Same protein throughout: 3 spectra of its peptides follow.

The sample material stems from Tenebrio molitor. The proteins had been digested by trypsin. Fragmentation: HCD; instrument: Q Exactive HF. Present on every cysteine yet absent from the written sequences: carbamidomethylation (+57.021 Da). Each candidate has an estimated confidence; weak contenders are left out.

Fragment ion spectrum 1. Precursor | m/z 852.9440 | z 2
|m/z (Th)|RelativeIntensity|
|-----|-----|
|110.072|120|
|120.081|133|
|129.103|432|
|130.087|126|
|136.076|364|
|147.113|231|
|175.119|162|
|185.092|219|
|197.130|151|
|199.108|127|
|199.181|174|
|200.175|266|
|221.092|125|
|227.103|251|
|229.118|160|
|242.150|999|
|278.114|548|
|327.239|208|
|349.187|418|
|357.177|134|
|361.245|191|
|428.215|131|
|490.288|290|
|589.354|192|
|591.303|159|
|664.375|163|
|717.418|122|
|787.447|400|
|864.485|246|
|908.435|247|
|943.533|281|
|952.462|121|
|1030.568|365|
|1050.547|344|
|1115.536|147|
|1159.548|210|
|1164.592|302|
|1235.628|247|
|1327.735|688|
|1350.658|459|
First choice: AGLIDANGEFQVETIK
Confidence in the match: 0.99
Assigned peaks:
* 242.150 = b3
* 1350.658 = y12
* 129.103 = y1-H2O
* 1050.547 = y9
* 1164.592 = y10
* 490.288 = y4
* 1235.628 = y11
* 864.485 = y7
* 147.113 = y1
* 589.354 = y5
* 361.245 = y3
* 357.177 = internal QVE
* 120.081 = immonium F
* 130.087 = y1-NH3
* 717.418 = y6

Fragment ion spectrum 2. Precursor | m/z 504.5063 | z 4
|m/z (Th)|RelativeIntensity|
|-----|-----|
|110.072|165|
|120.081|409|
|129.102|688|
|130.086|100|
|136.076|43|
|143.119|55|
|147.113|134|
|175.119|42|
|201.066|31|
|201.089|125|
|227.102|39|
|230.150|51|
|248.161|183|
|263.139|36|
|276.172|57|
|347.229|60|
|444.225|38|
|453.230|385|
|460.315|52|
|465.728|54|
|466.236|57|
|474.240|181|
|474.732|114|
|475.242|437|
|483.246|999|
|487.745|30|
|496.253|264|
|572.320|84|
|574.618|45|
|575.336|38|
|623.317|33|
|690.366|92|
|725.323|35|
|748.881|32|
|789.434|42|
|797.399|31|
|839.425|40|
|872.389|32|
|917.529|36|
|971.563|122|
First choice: FKENSEHPEKVDDLVTK
Confidence in the match: 0.99
Assigned peaks:
* 129.102 = y1-H2O
* 120.081 = immonium F
* 248.161 = y2
* 110.072 = immonium H
* 147.113 = y1
* 130.086 = y1-NH3
* 690.366 = y6
* 572.320 = y10²⁺
* 347.229 = y3
* 276.172 = b2
* 460.315 = y4
* 230.150 = y2-H2O
* 789.434 = y7
* 575.336 = y5
* 917.529 = y8
* 623.317 = y16³⁺
* 748.881 = y13²⁺
* 872.389 = b7
* 797.399 = y14-NH3²⁺

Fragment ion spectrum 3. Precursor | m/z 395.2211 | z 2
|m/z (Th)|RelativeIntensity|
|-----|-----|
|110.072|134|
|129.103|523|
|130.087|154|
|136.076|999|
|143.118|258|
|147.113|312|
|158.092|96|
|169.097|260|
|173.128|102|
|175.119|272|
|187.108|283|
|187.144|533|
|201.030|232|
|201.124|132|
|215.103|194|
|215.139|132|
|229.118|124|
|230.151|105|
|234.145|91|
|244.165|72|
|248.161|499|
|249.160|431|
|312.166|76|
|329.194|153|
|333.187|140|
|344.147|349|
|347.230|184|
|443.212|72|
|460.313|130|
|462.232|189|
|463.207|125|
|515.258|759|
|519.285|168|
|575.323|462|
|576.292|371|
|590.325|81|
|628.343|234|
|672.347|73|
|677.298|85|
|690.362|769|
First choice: VDDLVTK
Confidence in the match: 0.99
Assigned peaks:
* 690.362 = y6
* 129.103 = y1-H2O
* 248.161 = y2
* 344.147 = internal DDL
* 147.113 = y1
* 187.108 = a2
* 215.103 = b2
* 347.230 = y3
* 130.087 = y1-NH3
* 460.313 = y4
* 230.151 = y2-H2O
* 443.212 = b4

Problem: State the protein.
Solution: Uncharacterized protein (GEV33_006798, A0A8J6HLZ5).

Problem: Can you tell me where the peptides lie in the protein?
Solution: AGLIDANGEFQVETIK (161-176), FKENSEHPEKVDDLVTK (318-334), VDDLVTK (328-334).

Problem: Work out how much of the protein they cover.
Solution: They cover 33 of 358 residues (9%).